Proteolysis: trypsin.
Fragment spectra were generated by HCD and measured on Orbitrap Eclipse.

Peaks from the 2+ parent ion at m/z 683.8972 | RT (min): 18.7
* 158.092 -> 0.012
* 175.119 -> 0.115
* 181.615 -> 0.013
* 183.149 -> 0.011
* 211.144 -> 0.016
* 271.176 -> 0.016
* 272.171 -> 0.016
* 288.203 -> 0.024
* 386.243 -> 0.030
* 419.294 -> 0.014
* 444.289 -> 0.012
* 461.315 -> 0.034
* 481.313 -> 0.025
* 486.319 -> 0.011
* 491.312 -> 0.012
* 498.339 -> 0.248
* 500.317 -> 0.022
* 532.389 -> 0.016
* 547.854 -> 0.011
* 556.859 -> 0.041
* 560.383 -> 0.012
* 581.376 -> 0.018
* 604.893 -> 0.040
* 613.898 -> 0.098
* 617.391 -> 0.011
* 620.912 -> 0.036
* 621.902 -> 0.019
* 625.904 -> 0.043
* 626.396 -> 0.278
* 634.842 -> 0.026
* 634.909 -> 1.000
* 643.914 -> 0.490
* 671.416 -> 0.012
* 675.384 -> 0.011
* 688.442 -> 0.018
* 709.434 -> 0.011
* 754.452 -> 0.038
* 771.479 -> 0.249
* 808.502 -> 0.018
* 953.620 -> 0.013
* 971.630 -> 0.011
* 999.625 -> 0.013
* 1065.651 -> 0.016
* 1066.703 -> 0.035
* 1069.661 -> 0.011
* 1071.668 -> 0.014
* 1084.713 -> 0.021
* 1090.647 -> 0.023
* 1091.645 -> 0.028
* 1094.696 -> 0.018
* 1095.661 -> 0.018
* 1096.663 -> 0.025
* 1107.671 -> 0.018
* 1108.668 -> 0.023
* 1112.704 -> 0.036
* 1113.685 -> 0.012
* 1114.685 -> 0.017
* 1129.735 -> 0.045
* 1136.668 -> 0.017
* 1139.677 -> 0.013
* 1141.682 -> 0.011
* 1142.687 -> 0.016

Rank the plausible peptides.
{"[TMTpro]-RVQT[Phospho]PLLR": "99%"}

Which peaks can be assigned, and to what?
634.91 is parent-H3PO4++, 771.48 is b4-H3PO4, 498.34 is y4, 175.12 is y1, 461.32 is b1, 386.24 is b4-H3PO4++, 481.31 is y4-NH3, 288.20 is y2, 581.38 is y5-H3PO4, 1094.70 is b7-H3PO4, 808.50 is y7-H3PO4, 688.44 is b3, 532.39 is a2, 271.18 is y2-NH3, 211.14 is int(PL), 671.42 is b3-NH3, 491.31 is b6-H3PO4++, 158.09 is y1-NH3, 560.38 is b2, 675.38 is parent-NH3++, 547.85 is b7-H3PO4++, 709.43 is y6-H3PO4, 183.15 is int(PL-CO)

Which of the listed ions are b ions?
b1, b2 and b3.

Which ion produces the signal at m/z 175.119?
It is y1 at m/z 175.119: the last residue (R), charge 1+.

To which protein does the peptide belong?
Septin-9 (SEPTIN9, Q9UHD8), residues 46 to 53.

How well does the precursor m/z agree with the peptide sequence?
Calc. m/z 683.8982, error -1.4 ppm.